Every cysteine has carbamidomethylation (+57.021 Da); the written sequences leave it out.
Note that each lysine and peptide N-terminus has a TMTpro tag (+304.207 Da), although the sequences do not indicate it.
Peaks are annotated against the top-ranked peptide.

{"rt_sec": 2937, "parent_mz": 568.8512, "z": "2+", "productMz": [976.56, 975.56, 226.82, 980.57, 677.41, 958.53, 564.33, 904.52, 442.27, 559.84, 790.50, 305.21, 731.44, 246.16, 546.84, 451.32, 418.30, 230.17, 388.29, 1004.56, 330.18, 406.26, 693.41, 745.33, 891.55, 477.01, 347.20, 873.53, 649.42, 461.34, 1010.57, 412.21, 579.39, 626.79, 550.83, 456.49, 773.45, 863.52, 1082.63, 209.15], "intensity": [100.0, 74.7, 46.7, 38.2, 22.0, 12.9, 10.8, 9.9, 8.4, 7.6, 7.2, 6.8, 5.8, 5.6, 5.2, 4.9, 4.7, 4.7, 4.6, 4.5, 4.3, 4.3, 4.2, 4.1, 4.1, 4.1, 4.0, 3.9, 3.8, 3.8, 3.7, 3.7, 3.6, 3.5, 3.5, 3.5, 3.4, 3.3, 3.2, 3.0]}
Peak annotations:
- y(2), 246.16
- y(3), 347.20
- y(7), 731.44
- b(1), 406.26
- b(3), 564.33
- b(4), 677.41
- b(5), 790.50
- b(6), 891.55
- y(3)-NH3, 330.18
- y(4)-H2O, 442.27
- b(6)-H2O, 873.53
- precursor-H2O(2+), 559.84
- tag ion, 305.21
Best hit: TASIITAR [very high]
Mods: only the fixed ones
Molecular formula: C43[13C]7H90N12[15N]2O15
Calculated mass: 1135.6886 Da
Intensity explained: 21%
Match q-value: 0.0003
Residues whose order the peaks leave open: A2-S3, A7-R8

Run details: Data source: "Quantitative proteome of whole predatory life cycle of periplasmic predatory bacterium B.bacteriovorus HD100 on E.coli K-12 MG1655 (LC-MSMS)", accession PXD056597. Organism(s): Bdellovibrio bacteriovorus HD100. Enzyme: trypsin. Data were collected on Orbitrap Fusion Lumos.